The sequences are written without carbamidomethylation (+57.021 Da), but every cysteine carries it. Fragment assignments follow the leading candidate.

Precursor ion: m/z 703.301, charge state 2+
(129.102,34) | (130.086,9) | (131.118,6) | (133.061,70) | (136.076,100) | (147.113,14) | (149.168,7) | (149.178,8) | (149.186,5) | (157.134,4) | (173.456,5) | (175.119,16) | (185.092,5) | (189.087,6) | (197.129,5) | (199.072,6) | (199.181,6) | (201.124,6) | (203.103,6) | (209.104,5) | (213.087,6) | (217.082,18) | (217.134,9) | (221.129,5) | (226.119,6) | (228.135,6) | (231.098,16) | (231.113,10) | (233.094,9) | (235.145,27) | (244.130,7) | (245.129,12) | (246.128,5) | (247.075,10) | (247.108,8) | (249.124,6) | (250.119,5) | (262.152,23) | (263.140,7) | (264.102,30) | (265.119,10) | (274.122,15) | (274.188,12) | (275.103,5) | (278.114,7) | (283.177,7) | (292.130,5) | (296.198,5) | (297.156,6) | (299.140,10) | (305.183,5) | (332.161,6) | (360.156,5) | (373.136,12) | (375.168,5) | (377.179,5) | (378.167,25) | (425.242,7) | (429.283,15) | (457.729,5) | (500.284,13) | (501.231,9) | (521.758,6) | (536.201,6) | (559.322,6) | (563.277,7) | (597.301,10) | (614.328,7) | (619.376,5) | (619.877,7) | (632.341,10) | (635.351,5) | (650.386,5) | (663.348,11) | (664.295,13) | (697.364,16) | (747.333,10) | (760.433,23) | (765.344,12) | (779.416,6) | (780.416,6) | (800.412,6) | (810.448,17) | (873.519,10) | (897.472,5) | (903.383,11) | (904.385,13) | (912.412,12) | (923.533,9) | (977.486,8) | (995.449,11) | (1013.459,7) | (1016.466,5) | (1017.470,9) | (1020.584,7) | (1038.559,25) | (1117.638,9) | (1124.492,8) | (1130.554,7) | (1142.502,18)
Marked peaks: 133.06 -> y1+; 264.10 -> y2+; 244.13 -> b2+; 501.23 -> b4+; 664.30 -> b5+; 765.34 -> b6+; 912.41 -> b7+; 1013.46 -> b8+; 1142.50 -> b9+; 247.08 -> y2-NH3+; 226.12 -> b2-H2O+; 747.33 -> b6-H2O+; 995.45 -> b8-H2O+; 1124.49 -> b9-H2O+; 360.16 -> internal-FTE-H2O; 373.14 -> internal-N[+0.9840]EQ; 378.17 -> internal-FTE; 536.20 -> internal-N[+0.9840]EQY; 136.08 -> immonium Y
Proposed peptide: KN[+0.9840]EQYTFTEMN
Reliability: 95%
Mods: deamidation on N2; Backbone bonds with an ion: 8 of 10; Protein match: DUF2846 domain-containing protein (HMPREF0397_0730, D5RBZ5); Taxon: Fusobacterium nucleatum; Neutral mass: 1404.587 Da

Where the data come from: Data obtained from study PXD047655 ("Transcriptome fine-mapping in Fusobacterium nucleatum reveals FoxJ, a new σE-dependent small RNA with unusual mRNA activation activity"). The biological material was derived from Fusobacterium nucleatum subsp. nucleatum ATCC 23726. The sample: strain: ATCC 23726; material: cells; genome: NZ_CP028109.1. Digestion of the proteins employed trypsin. Spectra were acquired by HCD fragmentation; the instrument was Orbitrap Fusion.